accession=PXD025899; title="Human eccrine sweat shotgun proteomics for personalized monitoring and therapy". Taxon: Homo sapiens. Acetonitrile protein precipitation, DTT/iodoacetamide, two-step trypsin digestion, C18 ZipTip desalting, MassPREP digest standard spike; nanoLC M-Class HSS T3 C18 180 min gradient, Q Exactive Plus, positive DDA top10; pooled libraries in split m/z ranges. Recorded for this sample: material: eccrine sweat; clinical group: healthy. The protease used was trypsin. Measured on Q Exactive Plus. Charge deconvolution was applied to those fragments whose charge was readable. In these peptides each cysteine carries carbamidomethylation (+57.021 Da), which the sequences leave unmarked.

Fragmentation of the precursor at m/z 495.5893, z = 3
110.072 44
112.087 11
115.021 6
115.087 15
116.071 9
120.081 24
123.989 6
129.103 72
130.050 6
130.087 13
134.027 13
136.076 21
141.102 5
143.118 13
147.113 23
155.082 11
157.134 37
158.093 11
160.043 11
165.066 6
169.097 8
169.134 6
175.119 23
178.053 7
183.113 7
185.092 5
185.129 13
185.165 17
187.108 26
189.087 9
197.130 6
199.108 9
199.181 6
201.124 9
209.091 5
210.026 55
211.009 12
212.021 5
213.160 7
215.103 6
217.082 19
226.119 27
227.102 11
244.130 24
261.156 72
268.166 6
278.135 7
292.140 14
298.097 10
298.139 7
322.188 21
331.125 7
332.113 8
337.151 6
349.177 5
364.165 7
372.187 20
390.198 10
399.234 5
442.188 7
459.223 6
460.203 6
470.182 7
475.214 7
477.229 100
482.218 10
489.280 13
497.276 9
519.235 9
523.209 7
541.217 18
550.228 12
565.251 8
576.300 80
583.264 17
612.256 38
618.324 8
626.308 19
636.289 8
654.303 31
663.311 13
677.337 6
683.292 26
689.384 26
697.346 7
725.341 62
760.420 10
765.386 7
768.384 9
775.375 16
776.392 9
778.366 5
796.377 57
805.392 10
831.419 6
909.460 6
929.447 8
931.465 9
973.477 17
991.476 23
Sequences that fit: {"IAHCTAAALVSENK": "almost certain"}
Modifications: only the fixed ones
Bond coverage: 12 of 13
Organism: Homo sapiens
Peptide ends: one end was not made by the enzyme
Order not shown by the fragments: I1-A2
Peak assignments:
ion	m/z
Imm-H	110.072
y1-H2O	129.103
y1-NH3	130.087
y1	147.113
a2	157.134
internal-VS-H2O	169.097
b2	185.129
internal-LV-CO	185.165
internal-VS	187.108
internal-SE-CO	189.087
internal-LV	213.160
internal-SE	217.082
y2-NH3	244.130
y2	261.156
b5²⁺	292.140
internal-HC	298.097
b3	322.188
internal-SEN	331.125
y3-H2O	372.187
y3	390.198
y4-H2O	459.223
y4-NH3	460.203
internal-AHCT	470.182
y4	477.229
b4	482.218
b5-H2O	565.251
y5	576.300
b5	583.264
a6	626.308
b6-H2O	636.289
b6	654.303
y13-H2O²⁺	677.337
y6	689.384
a7	697.346
b7	725.341
y7	760.420
a8	768.384
b8-H2O	778.366
b8	796.377
b9	909.460